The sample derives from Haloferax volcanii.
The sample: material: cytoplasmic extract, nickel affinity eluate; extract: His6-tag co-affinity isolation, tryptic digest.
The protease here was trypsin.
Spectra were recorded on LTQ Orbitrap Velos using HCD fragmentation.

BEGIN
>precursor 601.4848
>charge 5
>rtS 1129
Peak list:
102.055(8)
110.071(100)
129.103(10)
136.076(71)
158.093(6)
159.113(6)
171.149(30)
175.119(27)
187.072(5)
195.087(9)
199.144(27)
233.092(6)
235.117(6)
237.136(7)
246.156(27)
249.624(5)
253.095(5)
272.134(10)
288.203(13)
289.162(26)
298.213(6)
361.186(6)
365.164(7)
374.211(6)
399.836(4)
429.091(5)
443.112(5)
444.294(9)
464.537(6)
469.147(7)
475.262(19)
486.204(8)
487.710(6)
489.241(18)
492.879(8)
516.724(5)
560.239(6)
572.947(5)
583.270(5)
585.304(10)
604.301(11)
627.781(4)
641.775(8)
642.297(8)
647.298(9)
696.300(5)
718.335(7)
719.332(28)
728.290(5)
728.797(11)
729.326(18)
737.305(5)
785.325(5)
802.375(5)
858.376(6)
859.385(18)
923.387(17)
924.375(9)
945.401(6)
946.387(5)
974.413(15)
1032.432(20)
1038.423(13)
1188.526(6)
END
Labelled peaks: 102.055 -> imm. E, 110.071 -> imm. H, 158.093 -> y1-NH3+, 171.149 -> a2+, 175.119 -> y1+, 199.144 -> b2+, 246.156 -> y2+, 249.624 -> y4++, 298.213 -> b3+, 361.186 -> y3+, 365.164 -> y7++, 516.724 -> y10++, 642.297 -> y6+, 729.326 -> y7+, 858.376 -> y8+, 945.401 -> y9+, 1032.432 -> y10+, 1188.526 -> y12+
Best match: VVVVHGGGSFGHHHAAEHGVSSESGSHDAR (highly likely, 90%)
Modified residues: none | Backbone bonds with an ion: 12 of 29 | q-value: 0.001 | Source protein: Isopentenyl phosphate kinase (HVO_2762, D4GWT7) | Species: Haloferax volcanii | Measured neutral mass: 3002.388 Da | Order taken from the database: V4-H18, G19-V20, G25-S26